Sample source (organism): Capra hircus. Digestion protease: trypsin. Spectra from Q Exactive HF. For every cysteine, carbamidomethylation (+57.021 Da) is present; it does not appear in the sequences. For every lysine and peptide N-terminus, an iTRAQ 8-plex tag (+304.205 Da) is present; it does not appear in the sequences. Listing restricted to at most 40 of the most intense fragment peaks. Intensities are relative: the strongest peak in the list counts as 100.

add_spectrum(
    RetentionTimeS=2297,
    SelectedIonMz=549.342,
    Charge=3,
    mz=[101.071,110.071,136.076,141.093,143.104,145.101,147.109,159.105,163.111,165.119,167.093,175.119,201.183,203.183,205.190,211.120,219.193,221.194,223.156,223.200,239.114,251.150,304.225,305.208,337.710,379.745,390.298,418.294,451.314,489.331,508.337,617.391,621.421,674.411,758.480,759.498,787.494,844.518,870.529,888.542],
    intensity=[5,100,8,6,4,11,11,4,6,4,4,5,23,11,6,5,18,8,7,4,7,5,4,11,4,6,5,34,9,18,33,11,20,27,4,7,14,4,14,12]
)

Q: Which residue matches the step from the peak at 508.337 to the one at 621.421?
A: A difference of 113.084 is observed; it matches leucine or isoleucine (L/I), residue mass 113.084.

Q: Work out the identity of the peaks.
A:
- 451.314: y(1)+ +K
- 508.337: y(2)+ +G
- 621.421: y(3)+ +L
- 758.480: y(4)+ +H
- 379.745: y(4)++
- 418.294: b(1)+ +L
- 489.331: b(2)+ +A
- 617.391: b(3)+ +Q
- 674.411: b(4)+ +G
- 787.494: b(5)+ +L
- 888.542: b(6)+ +T
- 870.529: b(6)-H2O+
- 390.298: a(1)+
- 759.498: a(5)+
- 211.120: internal-TH-CO
- 223.156: internal-HL-CO
- 239.114: internal-TH
- 251.150: internal-HL
- 101.071: immonium Q
- 110.071: immonium H

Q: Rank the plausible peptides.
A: LAQGLTHLGK, confident

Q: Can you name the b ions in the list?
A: b1, b2, b3, b4, b5 and b6.